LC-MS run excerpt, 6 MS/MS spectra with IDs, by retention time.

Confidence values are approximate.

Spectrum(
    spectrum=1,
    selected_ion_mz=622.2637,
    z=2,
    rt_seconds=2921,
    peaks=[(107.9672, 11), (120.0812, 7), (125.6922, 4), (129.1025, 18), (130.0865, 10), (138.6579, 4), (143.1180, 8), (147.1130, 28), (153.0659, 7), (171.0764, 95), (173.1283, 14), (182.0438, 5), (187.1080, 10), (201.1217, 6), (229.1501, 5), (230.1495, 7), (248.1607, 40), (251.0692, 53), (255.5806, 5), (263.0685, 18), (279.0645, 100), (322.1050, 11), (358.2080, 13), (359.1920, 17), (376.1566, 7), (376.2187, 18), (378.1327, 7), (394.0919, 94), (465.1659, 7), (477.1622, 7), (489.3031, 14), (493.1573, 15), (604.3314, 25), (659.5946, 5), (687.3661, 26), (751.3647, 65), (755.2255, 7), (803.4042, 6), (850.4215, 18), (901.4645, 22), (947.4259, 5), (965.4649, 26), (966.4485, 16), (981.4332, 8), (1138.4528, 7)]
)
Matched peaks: 129.1025 y_1-18, 130.0865 y_1-17, 147.1130 y_1, 230.1495 y_2-18, 248.1607 y_2, 251.0692 a_2, 263.0685 internal-M(+15.99)D, 279.0645 b_2, 358.2080 y_3-18, 359.1920 y_3-17, 376.1566 internal-M(+15.99)DL, 376.2187 y_3, 378.1327 internal-M(+31.99)DV, 394.0919 b_3, 465.1659 a_4, 477.1622 internal-DVM(+15.99)D, 489.3031 y_4, 493.1573 b_4, 604.3314 y_5, 687.3661 y_6-64, 751.3647 y_6, 755.2255 b_6, 901.4645 y_8-64, 965.4649 y_8
Peptide: DM(+31.99)DVM(+15.99)DLQTK
Assignment confidence: 0.85
Calculated monoisotopic mass: 1242.5108 Da

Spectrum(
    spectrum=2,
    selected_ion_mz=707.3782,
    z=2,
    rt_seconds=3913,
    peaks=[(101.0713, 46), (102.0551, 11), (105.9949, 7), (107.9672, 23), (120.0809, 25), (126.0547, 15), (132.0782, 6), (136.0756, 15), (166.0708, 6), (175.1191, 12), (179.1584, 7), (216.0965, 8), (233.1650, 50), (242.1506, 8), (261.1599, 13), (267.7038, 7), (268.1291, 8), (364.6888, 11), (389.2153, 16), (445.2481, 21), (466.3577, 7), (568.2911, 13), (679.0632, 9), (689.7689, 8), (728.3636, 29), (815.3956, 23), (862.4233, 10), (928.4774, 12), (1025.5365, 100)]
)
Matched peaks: 101.0713 Q immonium, 120.0809 F immonium, 175.1191 y_1, 233.1650 a_2, 242.1506 internal-IQ, 261.1599 b_2, 364.6888 y_7^2, 389.2153 b_3, 445.2481 y_4, 568.2911 y_11-18^2, 728.3636 y_7, 815.3956 y_8, 928.4774 y_9, 1025.5365 y_10
Peptide: FIQPLSPADAAQR
Assignment confidence: 0.99
Calculated monoisotopic mass: 1412.7412 Da | Protein match: Uncharacterized protein (LOC112282949, A9S1E8)

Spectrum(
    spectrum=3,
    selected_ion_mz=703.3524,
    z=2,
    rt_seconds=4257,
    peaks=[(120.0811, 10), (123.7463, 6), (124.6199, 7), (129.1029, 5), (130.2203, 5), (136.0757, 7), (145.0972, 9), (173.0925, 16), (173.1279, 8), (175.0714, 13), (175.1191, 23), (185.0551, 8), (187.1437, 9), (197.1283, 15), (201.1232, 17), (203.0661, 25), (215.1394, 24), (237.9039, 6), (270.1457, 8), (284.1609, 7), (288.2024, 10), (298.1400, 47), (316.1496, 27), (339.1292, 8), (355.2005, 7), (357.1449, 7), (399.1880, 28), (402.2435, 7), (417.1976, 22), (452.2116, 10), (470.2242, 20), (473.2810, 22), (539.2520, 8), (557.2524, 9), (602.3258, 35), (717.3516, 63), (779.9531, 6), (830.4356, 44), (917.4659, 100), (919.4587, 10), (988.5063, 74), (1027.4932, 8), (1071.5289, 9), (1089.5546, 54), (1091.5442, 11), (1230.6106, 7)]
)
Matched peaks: 145.0972 internal-TA-28, 173.0925 internal-TA, 173.1279 internal-SL-28, 175.0714 a_2, 175.1191 y_1, 185.0551 b_2-18, 187.1437 internal-LT-28, 197.1283 internal-LT-18, 201.1232 internal-SL, 203.0661 b_2, 215.1394 internal-LT, 288.2024 y_2, 298.1400 b_3-18, 316.1496 b_3, 399.1880 b_4-18, 402.2435 y_3, 417.1976 b_4, 470.2242 b_5-18, 473.2810 y_4, 557.2524 b_6-18, 602.3258 y_5, 717.3516 y_6, 830.4356 y_7, 917.4659 y_8, 988.5063 y_9, 1089.5546 y_10
Peptide: DSLTASIDEANLR at M+1
Assignment confidence: 0.99
Calculated monoisotopic mass: 1403.6892 Da | Protein match: Peroxidase (LOC112277786, A9TSH7)

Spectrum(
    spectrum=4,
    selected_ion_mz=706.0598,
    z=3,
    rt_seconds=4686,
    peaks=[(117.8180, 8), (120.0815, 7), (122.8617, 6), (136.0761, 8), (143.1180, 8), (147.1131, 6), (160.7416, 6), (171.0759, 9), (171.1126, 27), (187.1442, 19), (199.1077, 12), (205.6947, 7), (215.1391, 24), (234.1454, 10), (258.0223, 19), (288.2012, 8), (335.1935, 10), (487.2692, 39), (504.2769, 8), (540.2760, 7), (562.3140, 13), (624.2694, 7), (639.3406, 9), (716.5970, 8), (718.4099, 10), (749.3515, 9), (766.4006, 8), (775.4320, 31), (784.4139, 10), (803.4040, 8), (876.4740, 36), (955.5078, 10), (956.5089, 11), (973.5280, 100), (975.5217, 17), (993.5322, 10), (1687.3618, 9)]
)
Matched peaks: 143.1180 internal-IG-28, 147.1131 y_1, 171.1126 internal-IG, 187.1442 a_2, 199.1077 internal-PT, 215.1391 b_2, 234.1454 y_2, 335.1935 y_3, 487.2692 y_10^2, 540.2760 internal-PTGGVQ, 562.3140 y_5, 718.4099 y_7, 775.4320 y_8, 784.4139 b_9-18, 876.4740 y_9, 956.5089 y_10-17, 973.5280 y_10
Peptide: ITGSGALTTIGGLPTGGVQVTSK at M+1
Assignment confidence: 0.90
Calculated monoisotopic mass: 2114.1583 Da | Protein match: Dirigent protein (LOC112282276, A0A2K1KKR4)

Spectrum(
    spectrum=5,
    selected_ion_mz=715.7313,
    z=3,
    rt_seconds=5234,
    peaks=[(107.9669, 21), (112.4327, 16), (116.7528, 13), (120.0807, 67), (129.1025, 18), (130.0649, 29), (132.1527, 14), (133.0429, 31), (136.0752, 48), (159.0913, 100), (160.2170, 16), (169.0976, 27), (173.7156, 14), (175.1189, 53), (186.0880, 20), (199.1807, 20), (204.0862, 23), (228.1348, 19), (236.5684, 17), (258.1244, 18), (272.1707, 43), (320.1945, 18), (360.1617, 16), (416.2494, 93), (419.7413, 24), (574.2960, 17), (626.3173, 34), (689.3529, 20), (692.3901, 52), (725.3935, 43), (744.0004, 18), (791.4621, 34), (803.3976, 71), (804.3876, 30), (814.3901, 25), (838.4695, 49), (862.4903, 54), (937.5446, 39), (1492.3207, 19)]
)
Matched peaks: 129.1025 y_1-18, 133.0429 C(cam) immonium, 136.0752 Y immonium, 416.2494 y_4, 419.7413 b_8^2, 626.3173 b_6, 692.3901 y_6, 725.3935 b_7, 791.4621 y_7, 838.4695 b_8, 862.4903 y_8, 937.5446 b_9
Peptide: SGRPLDVLVC(+57.02)NAAVYLPTAK at M+1
Assignment confidence: 0.85
Calculated monoisotopic mass: 2143.1460 Da

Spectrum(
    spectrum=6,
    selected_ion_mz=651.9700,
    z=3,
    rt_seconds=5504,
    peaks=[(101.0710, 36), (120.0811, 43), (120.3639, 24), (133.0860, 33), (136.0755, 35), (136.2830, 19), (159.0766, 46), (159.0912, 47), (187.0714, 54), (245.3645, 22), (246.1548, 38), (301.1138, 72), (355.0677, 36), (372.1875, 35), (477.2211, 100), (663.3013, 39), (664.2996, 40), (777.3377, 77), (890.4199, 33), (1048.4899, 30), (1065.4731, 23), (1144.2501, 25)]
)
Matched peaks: 101.0710 Q immonium, 136.0755 Y immonium, 159.0766 a_2, 159.0912 W immonium, 187.0714 b_2, 246.1548 y_2, 301.1138 b_3, 477.2211 y_4, 663.3013 y_5, 664.2996 y_5 13C, 777.3377 b_7, 890.4199 y_7, 1048.4899 y_9
Peptide: DANVYDVQSALNWAC(+57.02)AR at M+1
Assignment confidence: 0.98
Calculated monoisotopic mass: 1951.8847 Da | Protein match: X8 domain-containing protein (LOC112286152, A0A2K1K5L9)

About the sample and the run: Organisms in this study: Physcomitrium patens and Arabidopsis thaliana. Protease for the digest: trypsin. The peptides were measured on Q Exactive.